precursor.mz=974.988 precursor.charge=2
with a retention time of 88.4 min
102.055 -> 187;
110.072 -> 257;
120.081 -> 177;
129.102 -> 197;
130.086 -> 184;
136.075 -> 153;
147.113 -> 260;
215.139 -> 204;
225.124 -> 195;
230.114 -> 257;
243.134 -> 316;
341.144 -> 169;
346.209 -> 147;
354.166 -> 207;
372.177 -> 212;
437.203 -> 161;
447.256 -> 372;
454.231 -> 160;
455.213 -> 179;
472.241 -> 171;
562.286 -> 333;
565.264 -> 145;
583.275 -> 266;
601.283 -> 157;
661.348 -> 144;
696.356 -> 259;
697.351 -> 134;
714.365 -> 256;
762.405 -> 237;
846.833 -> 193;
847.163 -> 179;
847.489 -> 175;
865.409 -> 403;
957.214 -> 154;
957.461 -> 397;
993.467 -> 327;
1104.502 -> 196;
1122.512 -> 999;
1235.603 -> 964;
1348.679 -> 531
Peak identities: 147.11 y1 +K; 346.21 y4 +GAA; 447.26 y5 +T; 562.29 y6 +D; 661.35 y7 +V; 762.41 y8 +T; 865.41 y9 +C; 993.47 y10 +Q; 1122.51 y11 +E; 1235.60 y12 +L; 1348.68 y13 +L; 243.13 b2 +EL; 372.18 b3 +E; 601.28 b5 +TQ; 714.37 b6 +L; 129.10 y1-H2O; 130.09 y1-NH3; 1104.50 y11-H2O; 225.12 b2-H2O; 354.17 b3-H2O; 455.21 b4-H2O; 583.28 b5-H2O; 696.36 b6-H2O; 102.06 a1; 215.14 a2; 230.11 int. TQ; 472.24 int. LETQ
Best match: ELETQLLEQCTVDTGAAK
Estimated probability: 90%
Modified residues: none
Chemical formula: C81H137N21O32S
Monoisotopic mass: 1947.9459 Da
Share of listed intensity explained: 77%
Cleavages seen: 13 of 17
Source protein: Actin-related protein 10 (Actr10, Q9QZB7)
Residues: 174-191
Protein's organism: Mus musculus
Precursor neutral mass: 1947.961 Da
Residues whose order the peaks leave open: E1-L2, T4-Q5, G15-A17

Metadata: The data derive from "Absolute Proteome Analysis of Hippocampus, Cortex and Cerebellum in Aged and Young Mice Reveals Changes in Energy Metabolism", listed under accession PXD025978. The biological source of the sample is Mus musculus. Conditions of this sample: strain: C57BL/10J; extract: SDS lysate, MED FASP LysC and trypsin digest. Proteolysis was carried out with trypsin. Data were collected with HCD fragmentation on Q Exactive HF.